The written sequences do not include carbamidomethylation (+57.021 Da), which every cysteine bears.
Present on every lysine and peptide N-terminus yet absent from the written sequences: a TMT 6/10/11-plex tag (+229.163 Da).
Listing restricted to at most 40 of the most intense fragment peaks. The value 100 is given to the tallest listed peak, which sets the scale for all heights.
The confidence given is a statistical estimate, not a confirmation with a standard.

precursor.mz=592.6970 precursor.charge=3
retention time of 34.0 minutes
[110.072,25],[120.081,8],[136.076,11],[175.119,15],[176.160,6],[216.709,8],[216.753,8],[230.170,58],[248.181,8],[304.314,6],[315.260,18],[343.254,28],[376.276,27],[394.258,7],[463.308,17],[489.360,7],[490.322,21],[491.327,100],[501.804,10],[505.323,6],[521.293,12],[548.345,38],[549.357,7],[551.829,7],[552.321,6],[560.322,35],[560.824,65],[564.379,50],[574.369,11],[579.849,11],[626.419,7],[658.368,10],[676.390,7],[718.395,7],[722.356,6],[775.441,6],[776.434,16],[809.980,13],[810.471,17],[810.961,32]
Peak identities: tag ion at 230.17, y1 at 376.28, b6^2+ at 579.85, b3^2+ at 394.26, y2 at 505.32
Sequence: KAELEELEK (high)
Calculated monoisotopic mass: 1775.0649 Da | Error: +2.4 ppm | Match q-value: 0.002 | Protein: Coiled-coil domain containing 88C (Ccdc88c, A0A8I5ZTX2) | Species: Rattus norvegicus | Precursor neutral mass: 1775.069 Da

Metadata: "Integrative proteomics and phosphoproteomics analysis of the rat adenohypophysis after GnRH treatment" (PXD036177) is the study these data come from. Species of origin: Rattus norvegicus. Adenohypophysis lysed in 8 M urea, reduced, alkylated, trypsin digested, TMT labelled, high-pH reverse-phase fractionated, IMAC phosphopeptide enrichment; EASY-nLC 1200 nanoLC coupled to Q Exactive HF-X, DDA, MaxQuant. Sample details: material: adenohypophysis; multiplexed conditions: negative control and GnRH (gonadorelin) treated. Proteolytic enzyme: trypsin. The technique used to fragment the peptides was HCD.